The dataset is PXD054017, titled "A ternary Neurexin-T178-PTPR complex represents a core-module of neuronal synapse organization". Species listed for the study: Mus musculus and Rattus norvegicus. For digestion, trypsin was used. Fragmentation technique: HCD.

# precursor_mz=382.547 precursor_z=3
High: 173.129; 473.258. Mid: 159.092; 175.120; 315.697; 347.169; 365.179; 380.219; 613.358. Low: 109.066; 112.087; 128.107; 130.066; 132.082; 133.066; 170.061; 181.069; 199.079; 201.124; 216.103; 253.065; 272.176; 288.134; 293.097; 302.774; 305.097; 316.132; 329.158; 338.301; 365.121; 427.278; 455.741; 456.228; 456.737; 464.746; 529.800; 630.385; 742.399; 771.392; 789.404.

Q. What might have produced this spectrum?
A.
#1 SLWEWLRR, probability 99%

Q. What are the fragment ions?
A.
175.12 → y1 +R
630.39 → y4 +WLR
315.70 → y4(2+)
380.22 → y5(2+) +E
473.26 → y6(2+) +W
529.80 → y7(2+) +L
201.12 → b2 +SL
427.28 → y3-NH3
613.36 → y4-NH3
742.40 → y5-NH3
464.75 → y6-NH3(2+)
173.13 → a2
288.13 → int(WE-CO)
316.13 → int(WE)
112.09 → Imm-R-NH3
159.09 → Imm-W

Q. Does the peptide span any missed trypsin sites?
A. The enzyme failed to cut after R7, giving a count of 1.

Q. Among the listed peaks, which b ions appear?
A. b2.

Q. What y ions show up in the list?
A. y1, y4, y5, y6 and y7.